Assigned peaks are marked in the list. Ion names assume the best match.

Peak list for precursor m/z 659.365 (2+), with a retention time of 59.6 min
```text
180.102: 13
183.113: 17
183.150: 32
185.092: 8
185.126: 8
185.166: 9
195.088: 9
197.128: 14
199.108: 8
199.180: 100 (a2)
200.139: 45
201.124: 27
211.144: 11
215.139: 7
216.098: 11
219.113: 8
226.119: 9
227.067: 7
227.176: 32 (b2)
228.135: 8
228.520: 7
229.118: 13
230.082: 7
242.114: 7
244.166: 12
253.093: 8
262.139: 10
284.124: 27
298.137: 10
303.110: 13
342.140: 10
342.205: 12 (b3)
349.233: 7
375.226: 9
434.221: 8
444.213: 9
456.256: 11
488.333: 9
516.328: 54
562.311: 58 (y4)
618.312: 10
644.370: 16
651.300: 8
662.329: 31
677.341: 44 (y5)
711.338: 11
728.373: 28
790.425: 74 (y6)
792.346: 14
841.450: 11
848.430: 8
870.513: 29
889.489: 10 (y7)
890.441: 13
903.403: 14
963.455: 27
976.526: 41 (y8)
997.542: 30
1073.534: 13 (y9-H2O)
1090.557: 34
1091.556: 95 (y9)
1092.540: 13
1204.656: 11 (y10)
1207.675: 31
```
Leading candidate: LIDSVLDVC(cam)RK (99%)
Modifications: carbamidomethylation on C9
Bonds covered: 7 of 10
Precursor neutral mass: 1316.715 Da
Order not fixed by the main ion series: V8-K11

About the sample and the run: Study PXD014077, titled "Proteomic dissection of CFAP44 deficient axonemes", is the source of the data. Taxon: Leishmania mexicana MHOM/GT/2001/U1103. Recorded for this sample: strain: MHOM/GT/2001/U1103 Cas9 T7; material: flagellar skeletons (axonemes) of promastigotes; genotype: parental (Cas9 T7); extract: detergent- and salt-insoluble flagellar skeleton fraction. Proteins were digested with trypsin. The spectra come from Q Exactive, and fragmentation was by HCD.